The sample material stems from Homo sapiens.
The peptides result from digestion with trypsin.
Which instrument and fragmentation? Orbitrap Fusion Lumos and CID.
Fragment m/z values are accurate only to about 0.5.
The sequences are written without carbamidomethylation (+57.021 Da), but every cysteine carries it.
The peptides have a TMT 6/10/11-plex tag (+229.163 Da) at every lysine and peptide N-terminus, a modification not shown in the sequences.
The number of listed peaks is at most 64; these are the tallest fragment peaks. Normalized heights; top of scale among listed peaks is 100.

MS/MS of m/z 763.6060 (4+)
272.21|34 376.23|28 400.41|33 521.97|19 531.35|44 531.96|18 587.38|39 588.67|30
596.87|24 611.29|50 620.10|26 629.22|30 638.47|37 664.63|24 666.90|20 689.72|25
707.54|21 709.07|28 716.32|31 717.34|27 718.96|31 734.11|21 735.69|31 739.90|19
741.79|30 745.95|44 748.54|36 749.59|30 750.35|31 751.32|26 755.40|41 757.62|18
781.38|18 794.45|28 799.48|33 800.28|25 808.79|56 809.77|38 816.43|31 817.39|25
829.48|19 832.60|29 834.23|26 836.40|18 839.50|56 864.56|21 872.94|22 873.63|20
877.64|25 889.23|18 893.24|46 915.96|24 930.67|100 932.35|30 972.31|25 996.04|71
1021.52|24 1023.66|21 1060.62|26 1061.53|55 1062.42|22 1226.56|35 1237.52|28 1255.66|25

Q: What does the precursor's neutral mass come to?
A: Neutral mass: 3050.395 Da; formula: (m/z − 1.00728) × 4.

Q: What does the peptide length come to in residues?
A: Peptide length = 23 residues.

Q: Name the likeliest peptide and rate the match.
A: EVEETDEMDQVELVDFDPNQERR - 0.99

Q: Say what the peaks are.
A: y15^2 at 930.67 | y16^2 or b15^2 at 996.04 | y13^2 at 808.79 | y8 or b7 at 1061.53 | y8^2 or b7^2 at 531.35 | y18^3 at 745.95 | b3 at 587.38 | y10^2 at 638.47 | y6^2 at 400.41 | y6 at 799.48 | b4 at 716.32 | b6 at 932.35 | b12^2 at 832.60 | y17^2 or b16-H2O^2 at 1060.62 | y16^3 at 664.63 | y14^2 at 872.94 | y17^3 at 707.54 | y6-H2O at 781.38 | b13^2 at 889.23

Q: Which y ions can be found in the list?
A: y6, y10, y13, y14, y15, y16, y17 and y18.